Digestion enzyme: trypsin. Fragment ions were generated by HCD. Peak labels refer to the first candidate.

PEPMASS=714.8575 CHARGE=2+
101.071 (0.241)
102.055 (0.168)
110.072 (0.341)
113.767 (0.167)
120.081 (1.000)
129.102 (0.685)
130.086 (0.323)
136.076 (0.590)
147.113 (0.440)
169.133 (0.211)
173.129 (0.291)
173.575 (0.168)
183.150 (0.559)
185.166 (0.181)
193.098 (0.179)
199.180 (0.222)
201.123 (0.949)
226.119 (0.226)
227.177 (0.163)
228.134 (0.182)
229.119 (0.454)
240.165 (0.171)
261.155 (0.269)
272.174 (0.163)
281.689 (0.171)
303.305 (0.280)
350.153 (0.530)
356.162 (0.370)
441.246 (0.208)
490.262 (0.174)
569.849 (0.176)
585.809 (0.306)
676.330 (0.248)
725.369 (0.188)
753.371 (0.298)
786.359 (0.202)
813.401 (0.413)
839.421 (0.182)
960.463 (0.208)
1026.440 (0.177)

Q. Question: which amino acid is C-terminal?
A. Lysine (K).

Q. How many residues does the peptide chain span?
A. Peptide length = 12 residues.

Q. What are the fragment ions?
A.
101.071,immonium Q
110.072,immonium H
120.081,immonium F
129.102,y1-H2O
130.086,y1-NH3
147.113,y1
261.155,y2
356.162,b3
490.262,y5
585.809,y10++
753.371,b6
813.401,y7
960.463,y8

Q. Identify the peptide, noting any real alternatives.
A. [Gln->pyro-Glu]-QFPIFHWSAANK
How sure: 99%

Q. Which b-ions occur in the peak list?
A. b3 and b6.

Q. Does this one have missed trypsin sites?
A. No, none.